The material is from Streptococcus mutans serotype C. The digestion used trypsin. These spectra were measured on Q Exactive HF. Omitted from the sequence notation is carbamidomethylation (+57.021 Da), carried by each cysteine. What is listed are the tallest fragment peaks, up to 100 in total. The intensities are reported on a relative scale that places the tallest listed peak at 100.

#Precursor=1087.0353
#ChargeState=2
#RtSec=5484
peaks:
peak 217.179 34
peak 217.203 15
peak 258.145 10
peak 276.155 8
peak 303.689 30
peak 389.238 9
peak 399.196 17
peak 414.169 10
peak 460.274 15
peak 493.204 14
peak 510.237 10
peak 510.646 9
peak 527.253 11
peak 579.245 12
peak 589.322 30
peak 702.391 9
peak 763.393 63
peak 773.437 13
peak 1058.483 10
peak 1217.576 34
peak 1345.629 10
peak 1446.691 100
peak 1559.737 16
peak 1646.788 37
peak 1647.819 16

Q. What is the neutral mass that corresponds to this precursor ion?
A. With 1.00728 as the proton mass, (m/z − 1.00728) × 2 = 2172.056 Da.

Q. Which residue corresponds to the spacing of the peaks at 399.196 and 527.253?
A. A difference of 128.057 is observed; it matches glutamine (Q), residue mass 128.059.

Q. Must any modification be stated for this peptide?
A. No modification to report.

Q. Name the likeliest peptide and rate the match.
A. LGNNQSITQEEADAIEAIEK, 0.99

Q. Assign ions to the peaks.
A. 258.145 = y2-H2O | 276.155 = y2 | 389.238 = y3 | 399.196 = b4 | 414.169 = int. GNNQ | 460.274 = y4 | 510.237 = b5-NH3 | 527.253 = b5 | 589.322 = y5 | 702.391 = y6 | 773.437 = y7 | 1217.576 = y11 | 1345.629 = y12 | 1446.691 = y13 | 1646.788 = y15